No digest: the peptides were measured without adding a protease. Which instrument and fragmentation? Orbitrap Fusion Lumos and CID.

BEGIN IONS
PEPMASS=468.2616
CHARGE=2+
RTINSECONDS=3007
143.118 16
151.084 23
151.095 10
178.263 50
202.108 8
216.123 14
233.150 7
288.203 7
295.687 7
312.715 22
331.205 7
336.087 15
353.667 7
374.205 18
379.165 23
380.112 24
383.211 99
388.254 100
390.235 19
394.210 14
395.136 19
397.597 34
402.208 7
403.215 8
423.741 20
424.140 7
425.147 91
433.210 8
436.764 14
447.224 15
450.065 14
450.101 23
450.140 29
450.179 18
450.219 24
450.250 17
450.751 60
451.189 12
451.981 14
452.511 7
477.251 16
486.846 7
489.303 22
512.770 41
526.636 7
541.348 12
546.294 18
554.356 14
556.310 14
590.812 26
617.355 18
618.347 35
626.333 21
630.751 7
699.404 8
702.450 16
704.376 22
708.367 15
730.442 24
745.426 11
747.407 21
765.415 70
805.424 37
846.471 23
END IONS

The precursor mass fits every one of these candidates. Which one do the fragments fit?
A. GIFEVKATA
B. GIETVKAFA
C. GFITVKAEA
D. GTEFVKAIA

A: GIFEVKATA. Matched b and y ions by option: 10 for A, 5 for B, 3 for C and 2 for D.

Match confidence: 0.99
Peak assignments: 143.118 -> a2, 374.205 -> y7-H2O^2, 383.211 -> y7^2, 390.235 -> y4, 423.741 -> b8^2, 447.224 -> b4, 489.303 -> y5, 546.294 -> b5, 618.347 -> y6, 745.426 -> b7, 747.407 -> y7-H2O, 765.415 -> y7, 846.471 -> b8